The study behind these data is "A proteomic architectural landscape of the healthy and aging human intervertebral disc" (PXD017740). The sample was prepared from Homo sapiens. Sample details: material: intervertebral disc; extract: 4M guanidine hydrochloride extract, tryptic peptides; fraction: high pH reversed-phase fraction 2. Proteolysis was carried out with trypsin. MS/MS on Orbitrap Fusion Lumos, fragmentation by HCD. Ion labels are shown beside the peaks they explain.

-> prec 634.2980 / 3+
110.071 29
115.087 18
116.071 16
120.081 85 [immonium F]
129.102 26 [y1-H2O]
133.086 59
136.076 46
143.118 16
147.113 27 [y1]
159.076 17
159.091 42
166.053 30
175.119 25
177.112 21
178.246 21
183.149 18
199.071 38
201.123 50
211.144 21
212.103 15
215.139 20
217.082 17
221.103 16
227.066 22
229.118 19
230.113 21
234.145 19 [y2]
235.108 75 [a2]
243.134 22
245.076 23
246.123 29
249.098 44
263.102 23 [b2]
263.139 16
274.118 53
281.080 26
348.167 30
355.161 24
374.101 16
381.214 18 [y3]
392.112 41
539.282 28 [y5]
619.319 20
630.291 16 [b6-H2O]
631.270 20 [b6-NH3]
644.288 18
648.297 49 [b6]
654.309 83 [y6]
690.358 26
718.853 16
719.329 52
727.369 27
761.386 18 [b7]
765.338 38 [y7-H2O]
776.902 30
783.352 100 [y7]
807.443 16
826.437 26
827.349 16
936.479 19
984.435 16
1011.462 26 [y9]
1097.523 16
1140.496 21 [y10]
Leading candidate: DFTGNLIEDIEDGTFSK
Est. probability: 0.99
Intensity explained: 36%
Bonds covered: 10 of 16
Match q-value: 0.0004
Taxon: Homo sapiens
Observed mass: 1899.872 Da
Termini: one end was not made by the enzyme